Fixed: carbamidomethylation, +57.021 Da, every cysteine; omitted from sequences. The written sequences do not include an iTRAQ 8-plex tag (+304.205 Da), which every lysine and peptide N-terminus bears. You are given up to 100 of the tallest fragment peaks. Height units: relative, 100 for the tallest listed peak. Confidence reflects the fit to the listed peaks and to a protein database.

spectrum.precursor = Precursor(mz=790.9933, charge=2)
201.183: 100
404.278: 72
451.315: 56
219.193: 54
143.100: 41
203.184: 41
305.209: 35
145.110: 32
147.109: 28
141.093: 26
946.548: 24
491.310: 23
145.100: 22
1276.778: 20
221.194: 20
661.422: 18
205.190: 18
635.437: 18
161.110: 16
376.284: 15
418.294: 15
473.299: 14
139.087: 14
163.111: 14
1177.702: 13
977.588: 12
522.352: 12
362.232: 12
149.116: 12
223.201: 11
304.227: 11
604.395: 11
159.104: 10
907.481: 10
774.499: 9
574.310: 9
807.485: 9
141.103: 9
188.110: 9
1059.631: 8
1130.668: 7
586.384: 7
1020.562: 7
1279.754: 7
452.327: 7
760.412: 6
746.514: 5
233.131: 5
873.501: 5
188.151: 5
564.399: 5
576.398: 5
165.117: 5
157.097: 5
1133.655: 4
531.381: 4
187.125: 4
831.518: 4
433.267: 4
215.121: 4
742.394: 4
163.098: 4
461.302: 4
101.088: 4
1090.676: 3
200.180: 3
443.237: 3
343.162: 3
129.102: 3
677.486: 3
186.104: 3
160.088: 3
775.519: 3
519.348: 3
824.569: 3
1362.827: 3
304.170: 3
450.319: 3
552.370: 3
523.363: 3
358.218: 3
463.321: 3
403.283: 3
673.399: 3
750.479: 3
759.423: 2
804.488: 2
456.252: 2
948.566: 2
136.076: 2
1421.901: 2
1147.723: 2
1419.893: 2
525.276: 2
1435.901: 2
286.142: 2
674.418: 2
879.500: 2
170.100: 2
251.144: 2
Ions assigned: 451.32 (y1), 522.35 (y2), 635.44 (y3), 807.49 (y5), 977.59 (y7), 1090.68 (y8), 1177.70 (y9), 404.28 (b1), 491.31 (b2), 604.40 (b3), 661.42 (b4), 774.50 (b5), 831.52 (b6), 946.55 (b7), 1059.63 (b8), 1130.67 (b9), 473.30 (b2-18), 586.38 (b3-18), 376.28 (a1), 463.32 (a2), 576.40 (a3), 343.16 (internal GLGD), 305.21 (cleaved tag)
Possible sequences:
- VSLGLGDLAK, 99%
Elemental formula: C57[13C]14H125N17[15N]2O20
Explained intensity: 34%
Cleavages seen: 9 of 9
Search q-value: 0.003
Observed mass: 1579.972 Da

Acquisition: Taxon: Microcystis aeruginosa. The enzyme used for digestion was trypsin. How were the spectra acquired? On Q Exactive HF, using HCD.